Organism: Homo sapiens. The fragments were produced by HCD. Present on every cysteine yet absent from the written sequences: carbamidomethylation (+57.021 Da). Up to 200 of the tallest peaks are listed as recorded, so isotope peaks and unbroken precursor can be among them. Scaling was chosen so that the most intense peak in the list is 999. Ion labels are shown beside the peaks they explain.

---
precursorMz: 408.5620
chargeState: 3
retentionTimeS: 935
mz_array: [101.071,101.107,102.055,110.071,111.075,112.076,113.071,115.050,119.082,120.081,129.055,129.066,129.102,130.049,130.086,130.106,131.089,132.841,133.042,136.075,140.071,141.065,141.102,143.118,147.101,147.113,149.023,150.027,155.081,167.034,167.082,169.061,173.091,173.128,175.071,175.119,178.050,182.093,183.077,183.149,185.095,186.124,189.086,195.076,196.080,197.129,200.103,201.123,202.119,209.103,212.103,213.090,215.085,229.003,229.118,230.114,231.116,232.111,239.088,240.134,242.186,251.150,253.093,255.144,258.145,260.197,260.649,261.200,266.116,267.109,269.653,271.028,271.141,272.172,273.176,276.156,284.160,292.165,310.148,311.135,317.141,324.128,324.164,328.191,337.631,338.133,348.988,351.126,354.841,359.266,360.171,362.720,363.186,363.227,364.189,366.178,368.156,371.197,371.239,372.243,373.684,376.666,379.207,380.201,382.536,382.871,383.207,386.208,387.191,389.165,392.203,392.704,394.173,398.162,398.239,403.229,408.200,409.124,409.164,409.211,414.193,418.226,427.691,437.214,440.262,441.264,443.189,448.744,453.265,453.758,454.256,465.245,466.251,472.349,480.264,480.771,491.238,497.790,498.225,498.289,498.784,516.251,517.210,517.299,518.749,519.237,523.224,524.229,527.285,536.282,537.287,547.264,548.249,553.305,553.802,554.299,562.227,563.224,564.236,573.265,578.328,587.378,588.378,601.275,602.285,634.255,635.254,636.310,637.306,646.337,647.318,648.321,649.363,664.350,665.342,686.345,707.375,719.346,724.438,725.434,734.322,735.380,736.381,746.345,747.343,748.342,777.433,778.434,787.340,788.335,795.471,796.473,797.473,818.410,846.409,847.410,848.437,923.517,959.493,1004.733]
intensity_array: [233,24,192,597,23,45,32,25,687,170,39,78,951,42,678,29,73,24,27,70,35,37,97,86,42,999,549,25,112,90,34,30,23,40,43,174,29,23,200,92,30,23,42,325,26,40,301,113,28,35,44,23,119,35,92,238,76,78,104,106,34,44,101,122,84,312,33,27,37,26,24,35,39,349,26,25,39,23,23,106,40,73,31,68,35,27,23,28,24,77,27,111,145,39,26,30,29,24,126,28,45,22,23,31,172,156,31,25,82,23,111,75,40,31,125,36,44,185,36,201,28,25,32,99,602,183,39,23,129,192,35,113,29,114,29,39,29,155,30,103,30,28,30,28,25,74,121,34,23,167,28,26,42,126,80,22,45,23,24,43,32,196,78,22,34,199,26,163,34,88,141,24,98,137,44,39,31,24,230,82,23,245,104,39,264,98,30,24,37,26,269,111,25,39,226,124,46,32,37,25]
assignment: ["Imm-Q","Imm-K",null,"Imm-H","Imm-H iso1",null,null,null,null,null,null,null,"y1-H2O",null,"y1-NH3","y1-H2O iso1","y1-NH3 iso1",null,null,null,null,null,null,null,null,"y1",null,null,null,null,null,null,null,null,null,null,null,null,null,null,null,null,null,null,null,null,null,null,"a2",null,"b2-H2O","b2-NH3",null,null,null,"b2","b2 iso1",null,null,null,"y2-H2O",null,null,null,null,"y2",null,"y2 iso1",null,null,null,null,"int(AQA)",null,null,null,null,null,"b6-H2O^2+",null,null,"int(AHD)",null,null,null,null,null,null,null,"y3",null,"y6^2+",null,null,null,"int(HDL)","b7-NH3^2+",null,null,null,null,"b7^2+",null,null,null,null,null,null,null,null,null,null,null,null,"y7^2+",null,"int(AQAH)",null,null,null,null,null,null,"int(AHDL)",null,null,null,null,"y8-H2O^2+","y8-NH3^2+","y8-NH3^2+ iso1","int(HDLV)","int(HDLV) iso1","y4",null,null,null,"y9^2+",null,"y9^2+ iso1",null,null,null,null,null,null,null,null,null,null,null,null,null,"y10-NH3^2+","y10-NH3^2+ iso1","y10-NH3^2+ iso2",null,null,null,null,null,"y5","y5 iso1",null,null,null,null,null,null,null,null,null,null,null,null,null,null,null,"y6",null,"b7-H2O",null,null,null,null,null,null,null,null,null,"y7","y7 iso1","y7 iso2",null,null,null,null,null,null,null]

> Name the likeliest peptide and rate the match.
{"TQAQAHDLVIK": "99%"}

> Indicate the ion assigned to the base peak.
m/z 147.113, ion y1, the last residue (K), charge 1+.

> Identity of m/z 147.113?
m/z 147.113 is due to y1, that is, the last residue (K), charge 1+.

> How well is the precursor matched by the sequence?
Calculated m/z: 408.5629; error: -2.3 ppm.